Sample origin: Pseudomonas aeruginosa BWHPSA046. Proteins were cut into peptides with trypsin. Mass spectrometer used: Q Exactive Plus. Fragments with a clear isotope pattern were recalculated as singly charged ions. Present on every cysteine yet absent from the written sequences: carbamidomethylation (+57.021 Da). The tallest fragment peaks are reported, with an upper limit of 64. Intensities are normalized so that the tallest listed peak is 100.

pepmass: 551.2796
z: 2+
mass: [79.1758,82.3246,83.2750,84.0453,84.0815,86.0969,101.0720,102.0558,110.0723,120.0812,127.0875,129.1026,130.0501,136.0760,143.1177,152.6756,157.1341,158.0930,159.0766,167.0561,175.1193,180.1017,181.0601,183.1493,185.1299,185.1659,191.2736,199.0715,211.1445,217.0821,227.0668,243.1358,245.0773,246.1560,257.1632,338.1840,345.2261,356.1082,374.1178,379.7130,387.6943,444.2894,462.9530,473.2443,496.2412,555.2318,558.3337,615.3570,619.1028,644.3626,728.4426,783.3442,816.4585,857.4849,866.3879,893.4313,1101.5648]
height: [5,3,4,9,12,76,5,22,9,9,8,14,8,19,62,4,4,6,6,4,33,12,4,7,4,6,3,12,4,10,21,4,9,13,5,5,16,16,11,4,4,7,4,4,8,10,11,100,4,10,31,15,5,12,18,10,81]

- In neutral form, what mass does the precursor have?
  Multiplying (m/z − 1.00728) by 2 gives a neutral mass of 1100.545 Da.

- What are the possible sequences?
  EDELGNVVAR [very high]

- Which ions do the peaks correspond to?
  84.0453 Imm-E-18
86.0969 Imm-L/I
102.0558 a1
158.0930 y1-17
175.1193 y1
217.0821 a2
227.0668 b2-18
243.1358 internal-EL
245.0773 b2
246.1560 y2
345.2261 y3
356.1082 b3-18
374.1178 b3
444.2894 y4
558.3337 y5
615.3570 y6
728.4426 y7
857.4849 y8